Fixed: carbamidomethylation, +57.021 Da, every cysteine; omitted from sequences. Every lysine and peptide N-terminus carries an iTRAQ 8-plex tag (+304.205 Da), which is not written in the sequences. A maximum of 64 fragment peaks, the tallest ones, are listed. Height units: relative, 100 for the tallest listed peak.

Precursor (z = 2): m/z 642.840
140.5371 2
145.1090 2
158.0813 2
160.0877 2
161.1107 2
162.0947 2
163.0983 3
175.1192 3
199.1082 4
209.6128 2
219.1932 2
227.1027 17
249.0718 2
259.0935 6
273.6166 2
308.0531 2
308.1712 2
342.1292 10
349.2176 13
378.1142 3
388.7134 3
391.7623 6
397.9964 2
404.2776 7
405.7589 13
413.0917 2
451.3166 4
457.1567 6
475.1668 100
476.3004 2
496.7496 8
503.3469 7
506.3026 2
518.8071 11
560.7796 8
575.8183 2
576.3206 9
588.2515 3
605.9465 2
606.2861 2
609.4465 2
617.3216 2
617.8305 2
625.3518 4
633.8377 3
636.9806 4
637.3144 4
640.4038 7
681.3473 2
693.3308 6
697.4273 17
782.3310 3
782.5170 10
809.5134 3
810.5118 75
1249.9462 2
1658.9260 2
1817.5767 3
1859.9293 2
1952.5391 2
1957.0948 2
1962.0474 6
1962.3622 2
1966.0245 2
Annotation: 249.0718: y2 +DD; 378.1142: y3 +E; 475.1668: y4 +P; 588.2515: y5 +I; 782.3310: y7 +HG; 404.2776: b1 +V; 503.3469: b2 +V; 640.4038: b3 +H; 697.4273: b4 +G; 349.2176: b4^2; 810.5118: b5 +I; 405.7589: b5^2; 518.8071: b7^2 +PE; 576.3206: b8^2 +D; 457.1567: y4-H2O; 782.5170: a5; 633.8377: parent-H2O^2; 199.1082: internal PE-CO; 227.1027: internal PE; 308.1712: internal HGI; 342.1292: internal PED
Proposed sequence: VVHGIPEDD [secure]
Theoretical neutral mass: 1283.6664 Da | Matched intensity: 72% | Bond coverage: 8 of 8 | Neutral mass: 1283.665 Da

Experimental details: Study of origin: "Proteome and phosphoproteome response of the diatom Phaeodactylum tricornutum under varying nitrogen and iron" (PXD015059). Source organism: Phaeodactylum tricornutum. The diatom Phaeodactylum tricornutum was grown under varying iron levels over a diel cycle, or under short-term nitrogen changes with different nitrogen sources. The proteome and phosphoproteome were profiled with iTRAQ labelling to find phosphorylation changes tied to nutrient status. Recorded for this sample: material: cells; fraction: fraction 4. MS used: LTQ Orbitrap Velos.